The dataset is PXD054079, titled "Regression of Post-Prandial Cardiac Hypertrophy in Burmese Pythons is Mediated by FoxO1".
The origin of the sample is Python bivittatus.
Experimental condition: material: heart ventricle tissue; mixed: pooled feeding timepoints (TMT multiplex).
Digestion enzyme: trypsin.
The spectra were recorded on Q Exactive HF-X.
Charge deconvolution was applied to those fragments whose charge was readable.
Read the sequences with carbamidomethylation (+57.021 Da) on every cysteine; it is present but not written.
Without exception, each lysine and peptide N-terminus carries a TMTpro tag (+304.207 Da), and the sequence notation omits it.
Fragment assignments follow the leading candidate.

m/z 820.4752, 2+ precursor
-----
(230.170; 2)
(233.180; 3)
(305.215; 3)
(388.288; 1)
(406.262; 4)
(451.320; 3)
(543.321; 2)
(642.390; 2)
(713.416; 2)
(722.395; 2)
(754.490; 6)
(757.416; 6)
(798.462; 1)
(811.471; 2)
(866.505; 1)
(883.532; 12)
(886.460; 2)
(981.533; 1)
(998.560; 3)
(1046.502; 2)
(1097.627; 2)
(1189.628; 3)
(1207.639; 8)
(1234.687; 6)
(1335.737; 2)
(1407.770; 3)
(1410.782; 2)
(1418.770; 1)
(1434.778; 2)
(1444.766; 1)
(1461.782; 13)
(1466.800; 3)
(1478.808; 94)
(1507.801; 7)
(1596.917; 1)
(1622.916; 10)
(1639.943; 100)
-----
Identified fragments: 451.320 y1; 754.490 y3; 883.532 y4; 998.560 y5; 1097.627 y6; 1234.687 y7; 406.262 b1; 543.321 b2; 642.390 b3; 757.416 b4; 886.460 b5; 1189.628 b7; 866.505 y4-NH3; 981.533 y5-NH3; 811.471 precursor-H2O²⁺; 1639.943 precursor; 305.215 intact tag
Rank 1: THVDEFRK (confident, 99%)
Precursor error: +1.2 ppm; Share of listed intensity explained: 50%; Backbone bonds with an ion: 6 of 7; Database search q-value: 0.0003; Organism: Python bivittatus